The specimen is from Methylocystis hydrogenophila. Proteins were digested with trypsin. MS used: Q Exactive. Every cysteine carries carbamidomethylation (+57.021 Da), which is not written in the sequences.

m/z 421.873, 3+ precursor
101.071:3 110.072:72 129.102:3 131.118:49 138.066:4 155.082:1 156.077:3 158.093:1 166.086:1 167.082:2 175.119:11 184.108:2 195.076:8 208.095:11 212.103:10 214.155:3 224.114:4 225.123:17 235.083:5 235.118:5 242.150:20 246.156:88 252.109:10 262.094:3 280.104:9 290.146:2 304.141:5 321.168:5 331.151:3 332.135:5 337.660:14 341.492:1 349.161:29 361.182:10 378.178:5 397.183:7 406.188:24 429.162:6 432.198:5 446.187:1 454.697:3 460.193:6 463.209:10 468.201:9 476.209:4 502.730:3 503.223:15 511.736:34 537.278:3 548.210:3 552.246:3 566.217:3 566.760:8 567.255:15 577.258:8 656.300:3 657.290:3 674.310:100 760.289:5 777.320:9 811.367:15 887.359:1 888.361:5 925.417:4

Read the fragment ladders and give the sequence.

Precursor at m/z 421.873 and 3+, hence neutral mass 1262.597 Da.

The y-ion series, read from the C-terminus, with a start of 19.018 (water plus a proton):
y1 175.119: +156.101 = R
y2 246.156: +71.037 = A
y3 361.182: +115.026 = D
y4 476.209: +115.027 = D
y5 577.258: +101.049 = T
y6 674.310: +97.052 = P
y7 811.367: +137.057 = H
y8 925.417: +114.050 = N
Spacing between the final y ion and MH+: 338.19 = an open gap

These singly charged ions give only part of the sequence: <gap 338.19>NHPTDDAR.

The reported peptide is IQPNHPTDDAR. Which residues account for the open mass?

IQP weighs 338.195, for the gap of 338.19.
Its calculated mass is 1262.600 Da, and the precursor gives 1262.597.

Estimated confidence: 0.99
Interpreted peaks: 175.119: y1, 246.156: y2, 361.182: y3, 476.209: y4, 577.258: y5, 674.310: y6, 337.660: y6(2+), 811.367: y7, 406.188: y7(2+), 925.417: y8, 463.209: y8(2+), 511.736: y9(2+), 341.492: y9(3+), 242.150: b2, 158.093: y1-17, 656.300: y6-18, 657.290: y6-17, 397.183: y7-18(2+), 454.697: y8-17(2+), 502.730: y9-18(2+), 503.223: y9-17(2+), 566.760: y10-18(2+), 567.255: y10-17(2+), 225.123: b2-17, 214.155: a2, 184.108: internal-PN-28, 212.103: internal-PN, 224.114: internal-NH-28, 235.118: internal-HP, 252.109: internal-NH, 349.161: internal-PNH, 429.162: internal-PTDD, 101.071: Imm-Q, 110.072: Imm-H